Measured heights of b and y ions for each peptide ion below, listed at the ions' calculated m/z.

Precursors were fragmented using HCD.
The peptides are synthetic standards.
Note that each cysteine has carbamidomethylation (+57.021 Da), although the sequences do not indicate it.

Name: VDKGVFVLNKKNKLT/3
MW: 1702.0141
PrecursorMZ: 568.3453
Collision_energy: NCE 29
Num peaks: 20
120.066 158 y1
215.103 210 b2
233.150 105 y2
400.219 105 b4
423.264 53 y7^2+
475.287 53 y4
479.806 105 y8^2+
499.287 53 b5
602.874 263 y10^2+
603.382 315 y5
646.356 158 b6
652.408 105 y11^2+
680.919 999 y12^2+
731.477 53 y6
735.943 158 b13^2+
744.967 473 y13^2+
792.485 53 b14^2+
802.480 473 y14^2+
845.520 158 y7
958.604 105 y8

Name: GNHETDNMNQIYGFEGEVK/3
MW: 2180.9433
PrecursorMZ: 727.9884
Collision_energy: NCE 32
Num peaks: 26
147.113 70 y1
246.181 130 y2
309.131 60 b3
375.224 30 y3
384.649 30 b7^2+
432.245 230 y4
438.173 120 b4
450.169 40 b8^2+
464.724 20 y8^2+
507.191 110 b9^2+
539.221 70 b5
561.288 120 y5
571.220 220 b10^2+
627.762 20 b11^2+
654.248 100 b6
708.356 120 y6
765.378 579 y7
768.291 280 b7
899.331 220 b8
928.441 999 y8
1013.374 140 b9
1041.525 220 y9
1141.433 160 b10
1169.584 40 y10
1254.517 40 b11
1283.627 20 y11

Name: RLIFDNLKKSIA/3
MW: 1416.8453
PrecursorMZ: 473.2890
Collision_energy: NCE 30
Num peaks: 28
203.139 120 y2
265.676 20 b4^2+
270.192 110 b2
273.684 40 y5^2+
290.171 20 y3
323.190 20 b5^2+
330.226 130 y6^2+
380.211 30 b6^2+
383.277 789 b3
387.248 430 y7^2+
418.266 200 y4
436.753 30 b7^2+
444.761 40 y8^2+
518.295 30 y9^2+
530.345 310 b4
546.361 549 y5
564.848 260 b9^2+
574.837 30 y10^2+
608.364 569 b10^2+
631.379 30 y11^2+
645.372 999 b5
659.445 110 y6
664.906 190 b11^2+
759.415 589 b6
773.488 30 y7
872.499 170 b7
888.515 30 y8
1000.594 100 b8

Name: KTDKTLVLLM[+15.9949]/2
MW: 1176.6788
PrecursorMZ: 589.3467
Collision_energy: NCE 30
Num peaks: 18
166.053 999 y1
230.150 20 b2
279.137 679 y2
345.177 50 b3
392.221 180 y3
393.740 30 b7^2+
450.282 150 b8^2+
473.272 80 b4
491.290 50 y4
506.824 80 b9^2+
574.320 40 b5
604.374 10 y5
687.404 90 b6
786.472 240 b7
899.556 390 b8
948.543 40 y8
1012.640 270 b9
1049.591 70 y9

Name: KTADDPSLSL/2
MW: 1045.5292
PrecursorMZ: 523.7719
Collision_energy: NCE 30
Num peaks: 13
132.102 519 y1
219.134 999 y2
332.218 40 y3
358.167 90 b7^2+
414.709 20 b8^2+
416.214 70 b4
458.225 130 b9^2+
516.303 60 y5
531.241 210 b5
628.294 30 b6
715.326 440 b7
828.410 749 b8
915.442 230 b9

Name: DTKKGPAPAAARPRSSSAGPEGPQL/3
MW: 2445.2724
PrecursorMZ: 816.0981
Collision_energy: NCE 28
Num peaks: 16
217.082 10 b2
345.177 30 b3
357.213 40 y3
414.235 30 y4
473.272 120 b4
530.293 90 b5
697.352 20 y7
874.956 50 y18^2+
875.471 40 b18^2+
903.982 10 b19^2+
959.000 340 y20^2+
987.511 999 y21^2+
1017.030 60 b21^2+
1045.541 40 b22^2+
1051.559 370 y22^2+
1115.606 20 y23^2+

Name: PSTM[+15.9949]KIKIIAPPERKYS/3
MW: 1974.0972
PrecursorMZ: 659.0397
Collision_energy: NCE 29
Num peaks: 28
106.050 20 y1
185.092 150 b2
286.140 30 b3
390.206 50 y6^2+
401.728 70 b7^2+
433.175 30 b4
438.732 829 y7^2+
458.270 170 b8^2+
474.251 120 y8^2+
514.812 170 b9^2+
530.793 30 y9^2+
550.331 330 b10^2+
553.309 40 y4
561.270 60 b5
587.335 20 y10^2+
598.857 40 b11^2+
674.354 90 b6
682.352 20 y5
707.924 30 y12^2+
779.405 360 y6
802.449 40 b7
876.457 999 y7
915.533 70 b8
947.495 350 y8
1028.617 20 b9
1060.579 120 y9
1099.654 70 b10
1173.663 30 y10

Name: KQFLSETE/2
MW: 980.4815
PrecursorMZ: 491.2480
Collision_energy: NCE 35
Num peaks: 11
148.060 999 y1
249.108 819 y2
257.161 90 b2
378.151 10 y3
404.229 100 b3
417.721 10 b7^2+
465.183 20 y4
517.313 180 b4
604.345 100 b5
733.388 220 b6
834.436 50 b7

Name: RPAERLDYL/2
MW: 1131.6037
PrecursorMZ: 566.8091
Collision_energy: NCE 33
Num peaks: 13
132.102 40 y1
254.161 20 b2
295.165 50 y2
305.675 60 b5^2+
362.217 20 b6^2+
419.730 999 b7^2+
454.241 50 b4
488.759 50 y8^2+
501.262 80 b8^2+
679.377 30 y5
808.420 10 y6
879.457 40 y7
976.510 250 y8